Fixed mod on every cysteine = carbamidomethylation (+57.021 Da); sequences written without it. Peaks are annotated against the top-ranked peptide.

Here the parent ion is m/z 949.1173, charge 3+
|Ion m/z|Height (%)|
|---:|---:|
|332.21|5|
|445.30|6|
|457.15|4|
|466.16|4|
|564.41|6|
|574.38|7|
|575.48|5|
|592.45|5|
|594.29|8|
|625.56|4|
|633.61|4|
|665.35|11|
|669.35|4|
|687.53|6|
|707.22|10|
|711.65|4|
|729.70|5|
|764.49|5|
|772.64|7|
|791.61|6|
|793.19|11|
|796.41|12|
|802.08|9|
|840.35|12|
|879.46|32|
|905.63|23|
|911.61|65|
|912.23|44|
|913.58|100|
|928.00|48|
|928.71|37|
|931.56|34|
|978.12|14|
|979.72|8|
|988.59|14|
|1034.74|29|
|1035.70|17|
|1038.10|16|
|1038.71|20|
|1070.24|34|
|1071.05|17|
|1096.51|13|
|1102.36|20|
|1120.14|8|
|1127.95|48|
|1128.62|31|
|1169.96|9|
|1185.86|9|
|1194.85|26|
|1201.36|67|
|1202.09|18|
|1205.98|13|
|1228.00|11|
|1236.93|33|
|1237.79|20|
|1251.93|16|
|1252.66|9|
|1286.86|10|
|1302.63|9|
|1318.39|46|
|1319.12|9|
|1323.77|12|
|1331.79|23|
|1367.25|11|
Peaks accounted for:
687.53 y_5
665.35 y_10^2
796.41 y_12^2 +FD
913.58 y_14^2 +PH
978.12 y_15^2 +E
1034.74 y_16^2 +L
1070.24 y_17^2 +A
1127.95 y_18^2 +D
1201.36 y_19^2 +F
1236.93 y_20^2 +A
1318.39 y_21^2 +Y
879.46 y_21^3
911.61 y_22^3 +P
445.30 b_4
592.45 b_5 +F
707.22 b_6 +D
669.35 y_5-H2O
564.41 a_5
Peptide: LPYAFDALEPHFDK[Label:13C(6)15N(2)]ETM[Oxidation]EIHHDR[Label:13C(6)15N(4)] [0.90]
Modified residues: a heavy SILAC label on K14, oxidation on M17 and a heavy SILAC label on R23 | Chemical formula: C115[13C]12H183N27[15N]6O39S | Error: +0.2 ppm | Share of listed intensity explained: 45% | Backbone bonds with an ion: 12 of 22 | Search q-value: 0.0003 | Source protein: Superoxide dismutase [Mn/Fe] 1 (sodA, P0A0J1) | Species: Staphylococcus aureus | Measured neutral mass: 2844.330 Da

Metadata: Sample organism: Staphylococcus aureus subsp. aureus str. Newman. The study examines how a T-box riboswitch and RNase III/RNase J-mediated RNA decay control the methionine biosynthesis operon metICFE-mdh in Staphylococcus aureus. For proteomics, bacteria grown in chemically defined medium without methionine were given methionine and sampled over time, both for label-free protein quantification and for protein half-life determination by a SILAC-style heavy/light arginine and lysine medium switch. Experimental condition: strain: Newman; material: cells; medium: chemically defined medium without methionine; treatment: methionine addition after methionine deprivation; dose: 10 mM methionine. Enzymatic digestion was performed using trypsin. MS2 resolution: low (0.5 m/z tolerance).